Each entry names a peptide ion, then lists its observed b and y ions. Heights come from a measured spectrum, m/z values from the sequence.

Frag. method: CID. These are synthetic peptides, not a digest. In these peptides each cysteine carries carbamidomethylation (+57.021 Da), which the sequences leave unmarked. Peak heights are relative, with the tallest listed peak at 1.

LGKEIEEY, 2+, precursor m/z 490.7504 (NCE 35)
(171.113,0.110) "b2"
(182.081,1.000) "y1"
(299.208,0.030) "b3"
(311.124,0.080) "y2"
(335.692,0.020) "b6^2+"
(400.213,0.580) "b7^2+"
(428.250,0.060) "b4"
(434.208,0.020) "y7^2+"
(440.166,0.100) "y3"
(541.334,0.290) "b5"
(553.250,0.020) "y4"
(670.377,0.410) "b6"
(682.293,0.040) "y5"
(799.420,0.910) "b7"
(810.388,0.080) "y6"
(867.409,0.110) "y7"

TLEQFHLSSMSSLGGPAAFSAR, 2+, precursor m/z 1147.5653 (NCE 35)
(333.188,0.020) "y3"
(472.240,0.010) "b4"
(480.257,0.090) "y4"
(551.294,0.070) "y5"
(619.309,0.030) "b5"
(719.383,0.150) "y7"
(756.367,0.190) "b6"
(759.867,0.020) "b14^2+"
(776.405,0.230) "y8"
(833.426,0.600) "y9"
(838.415,0.120) "y17^2+"
(869.452,0.400) "b7"
(911.949,0.080) "y18^2+"
(946.510,0.180) "y10"
(956.484,0.170) "b8"
(975.978,0.080) "y19^2+"
(1033.542,0.210) "y11"
(1040.500,0.150) "y20^2+"
(1043.516,0.070) "b9"
(1097.042,0.020) "y21^2+"
(1120.575,0.420) "y12"
(1174.556,0.080) "b10"
(1251.615,0.200) "y13"
(1261.588,0.100) "b11"
(1338.647,0.350) "y14"
(1348.620,0.050) "b12"
(1425.679,1.000) "y15"
(1461.704,0.180) "b13"
(1518.726,0.140) "b14"
(1538.763,0.480) "y16"
(1575.747,0.100) "b15"
(1675.822,0.320) "y17"
(1743.837,0.060) "b17"
(1814.874,0.090) "b18"
(1822.891,0.060) "y18"
(1961.943,0.050) "b19"

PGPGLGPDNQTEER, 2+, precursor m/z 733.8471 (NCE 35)
(304.162,0.100) "y2"
(309.156,0.050) "b4"
(422.240,0.160) "b5"
(433.204,0.030) "y3"
(479.261,0.050) "b6"
(494.720,0.020) "y8^2+"
(523.231,0.030) "y9^2+"
(534.252,0.050) "y4"
(579.773,0.030) "y10^2+"
(608.284,0.020) "y11^2+"
(656.810,1.000) "y12^2+"
(662.310,0.040) "y5"
(685.321,0.200) "y13^2+"
(691.341,0.180) "b8"
(776.353,0.340) "y6"
(805.384,0.010) "b9"
(891.380,0.020) "y7"
(933.442,0.010) "b10"
(988.433,0.430) "y8"
(1045.454,0.790) "y9"
(1158.539,0.080) "y10"
(1163.533,0.080) "b12"
(1215.560,0.060) "y11"
(1292.575,0.030) "b13"
(1312.613,0.020) "y12"
(1369.634,0.010) "y13"

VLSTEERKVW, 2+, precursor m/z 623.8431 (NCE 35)
(205.097,0.120) "y1"
(213.160,0.070) "b2"
(300.192,0.040) "b3"
(304.166,0.070) "y2"
(359.206,0.020) "y5^2+"
(401.239,0.020) "b4"
(423.727,0.010) "y6^2+"
(432.261,0.020) "y3"
(472.264,0.110) "b8^2+"
(474.251,0.070) "y7^2+"
(517.767,0.570) "y8^2+"
(521.798,1.000) "b9^2+"
(530.282,0.110) "b5"
(574.309,0.170) "y9^2+"
(588.362,0.170) "y4"
(659.325,0.020) "b6"
(717.404,0.070) "y5"
(815.426,0.040) "b7"
(846.447,0.070) "y6"
(943.521,0.160) "b8"
(947.495,0.060) "y7"
(1034.526,0.280) "y8"
(1042.589,0.170) "b9"

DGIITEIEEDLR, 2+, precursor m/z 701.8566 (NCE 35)
(286.140,0.290) "b3"
(288.203,0.140) "y2"
(387.703,0.030) "y6^2+"
(399.224,0.200) "b4"
(403.230,0.120) "y3"
(452.225,0.020) "y7^2+"
(500.271,0.140) "b5"
(532.273,0.260) "y4"
(559.290,0.190) "y9^2+"
(615.832,0.040) "y10^2+"
(629.314,0.270) "b6"
(644.343,0.060) "y11^2+"
(661.315,0.460) "y5"
(742.398,0.220) "b7"
(774.399,0.490) "y6"
(871.441,0.150) "b8"
(903.442,0.370) "y7"
(1000.483,0.090) "b9"
(1004.490,1.000) "y8"
(1115.510,0.120) "b10"
(1117.573,0.600) "y9"
(1228.594,0.130) "b11"

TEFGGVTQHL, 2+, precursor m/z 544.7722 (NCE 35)
(231.098,0.460) "b2"
(269.161,0.030) "y2"
(299.171,0.010) "y5^2+"
(356.193,0.040) "y7^2+"
(378.166,0.120) "b3"
(397.219,0.080) "y3"
(429.727,0.460) "y8^2+"
(435.187,0.050) "b4"
(479.225,0.220) "b9^2+"
(492.209,0.030) "b5"
(494.248,0.120) "y9^2+"
(498.267,0.320) "y4"
(591.277,0.130) "b6"
(597.336,0.050) "y5"
(654.357,0.110) "y6"
(692.325,0.030) "b7"
(711.378,0.310) "y7"
(858.447,1.000) "y8"
(957.442,0.040) "b9"

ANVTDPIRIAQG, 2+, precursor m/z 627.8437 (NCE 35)
(186.087,0.065) "b2"
(204.098,0.065) "y2"
(275.135,0.065) "y3"
(285.156,0.161) "b3"
(377.732,0.065) "y7^2+"
(386.203,0.097) "b4"
(388.219,0.097) "y4"
(434.238,0.065) "b8^2+"
(435.246,0.065) "y8^2+"
(485.769,0.065) "y9^2+"
(490.780,0.065) "b9^2+"
(501.230,0.258) "b5"
(526.298,0.387) "b10^2+"
(535.304,0.226) "y10^2+"
(544.320,0.452) "y5"
(590.328,1.000) "b11^2+"
(592.325,0.355) "y11^2+"
(598.283,0.161) "b6"
(711.367,0.194) "b7"
(754.457,0.677) "y7"
(867.468,0.194) "b8"
(869.484,0.290) "y8"
(970.532,0.323) "y9"
(980.552,0.194) "b9"
(1051.589,0.484) "b10"
(1069.600,0.065) "y10"

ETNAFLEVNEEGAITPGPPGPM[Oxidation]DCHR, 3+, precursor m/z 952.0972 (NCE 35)
(416.178,0.030) "b4"
(472.209,0.030) "y3"
(541.729,0.120) "y9^2+"
(563.246,0.040) "b5"
(570.240,0.060) "y10^2+"
(587.235,0.050) "y4"
(618.766,0.380) "y11^2+"
(669.290,0.470) "y12^2+"
(676.330,0.040) "b6"
(725.832,0.060) "y13^2+"
(761.350,0.040) "y14^2+"
(789.861,0.110) "y15^2+"
(805.373,0.030) "b7"
(854.383,0.080) "y16^2+"
(888.345,0.030) "y7"
(904.441,0.040) "b8"
(918.904,0.080) "y17^2+"
(975.925,0.380) "y18^2+"
(985.398,0.020) "y8"
(1018.484,0.010) "b9"
(1025.459,0.460) "y19^2+"
(1082.451,0.040) "y9"
(1089.981,0.780) "y20^2+"
(1146.523,1.000) "y21^2+"
(1147.527,0.260) "b10"
(1220.057,0.700) "y22^2+"
(1236.525,0.040) "y11"
(1255.576,0.130) "y23^2+"
(1276.569,0.010) "b11"
(1312.597,0.110) "y24^2+"
(1337.573,0.020) "y12"
(1404.628,0.020) "b13"
(1517.712,0.060) "b14"
(1618.760,0.060) "b15"

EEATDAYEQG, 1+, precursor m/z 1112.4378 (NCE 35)
(330.130,0.010) "b3"
(496.204,0.090) "y4"
(546.204,0.060) "b5"
(567.241,0.060) "y5"
(617.241,0.100) "b6"
(682.268,0.050) "y6"
(780.305,0.510) "b7"
(783.316,0.110) "y7"
(854.353,0.180) "y8"
(909.347,0.620) "b8"
(983.395,0.010) "y9"
(1037.406,1.000) "b9"

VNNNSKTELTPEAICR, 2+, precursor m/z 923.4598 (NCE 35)
(335.150,0.040) "y2"
(442.204,0.020) "b4"
(448.234,0.040) "y3"
(519.271,0.140) "y4"
(529.237,0.040) "b5"
(599.807,0.020) "b11^2+"
(648.313,0.040) "y5"
(657.331,0.080) "b6"
(659.345,0.020) "y11^2+"
(699.847,0.010) "b13^2+"
(702.861,0.010) "y12^2+"
(745.366,1.000) "y6"
(758.379,0.080) "b7"
(759.883,0.060) "y13^2+"
(816.904,0.160) "y14^2+"
(836.404,0.020) "b15^2+"
(846.414,0.510) "y7"
(873.926,0.080) "y15^2+"
(887.422,0.140) "b8"
(959.498,0.350) "y8"
(1000.506,0.140) "b9"
(1088.541,0.300) "y9"
(1101.553,0.230) "b10"
(1189.588,0.640) "y10"
(1198.606,0.080) "b11"
(1317.683,0.170) "y11"
(1327.649,0.070) "b12"
(1398.686,0.020) "b13"
(1404.715,0.110) "y12"
(1511.770,0.050) "b14"
(1518.758,0.020) "y13"
(1671.801,0.020) "b15"

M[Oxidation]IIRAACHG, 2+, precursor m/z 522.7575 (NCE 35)
(213.098,0.400) "y2"
(261.127,0.062) "b2"
(336.697,0.012) "b6^2+"
(373.129,0.200) "y3"
(374.211,0.112) "b3"
(392.698,0.062) "y7^2+"
(416.712,0.100) "b7^2+"
(444.166,0.100) "y4"
(449.240,0.038) "y8^2+"
(485.241,0.812) "b8^2+"
(515.203,0.100) "y5"
(530.312,0.062) "b4"
(601.349,0.062) "b5"
(671.304,0.150) "y6"
(672.386,0.387) "b6"
(784.388,0.225) "y7"
(832.417,1.000) "b7"